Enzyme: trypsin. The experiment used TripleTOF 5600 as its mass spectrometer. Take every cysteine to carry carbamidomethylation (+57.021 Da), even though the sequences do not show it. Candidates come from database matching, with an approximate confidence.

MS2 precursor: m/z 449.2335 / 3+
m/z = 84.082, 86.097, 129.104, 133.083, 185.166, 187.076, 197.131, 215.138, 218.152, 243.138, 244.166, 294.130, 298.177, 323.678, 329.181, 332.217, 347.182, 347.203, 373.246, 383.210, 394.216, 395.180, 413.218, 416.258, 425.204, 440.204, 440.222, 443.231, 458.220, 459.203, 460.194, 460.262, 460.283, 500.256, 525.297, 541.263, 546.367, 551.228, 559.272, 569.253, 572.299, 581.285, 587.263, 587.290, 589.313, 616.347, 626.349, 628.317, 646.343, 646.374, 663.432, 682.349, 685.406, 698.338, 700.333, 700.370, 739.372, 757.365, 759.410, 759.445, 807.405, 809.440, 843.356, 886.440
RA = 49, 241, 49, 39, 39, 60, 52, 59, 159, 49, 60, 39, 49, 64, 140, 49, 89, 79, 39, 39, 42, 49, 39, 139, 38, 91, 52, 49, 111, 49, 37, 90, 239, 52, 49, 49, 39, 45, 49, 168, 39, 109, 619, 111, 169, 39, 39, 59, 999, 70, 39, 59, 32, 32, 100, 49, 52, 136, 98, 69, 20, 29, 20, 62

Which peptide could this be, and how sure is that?
KAEEELGELEAK
How sure: 0.99

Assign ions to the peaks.
- immonium L/I, 86.097
- y2, 218.152
- y6²⁺, 323.678
- b3, 329.181
- b4-H2O, 440.222
- p-H2O³⁺, 443.231
- b4, 458.220
- y4, 460.283
- b9²⁺, 500.256
- a5, 559.272
- b5-H2O, 569.253
- y5-NH3, 572.299
- b5, 587.263
- y5, 589.313
- y6, 646.343
- b6-H2O, 682.349
- b7-H2O, 739.372
- b7, 757.365
- y7, 759.410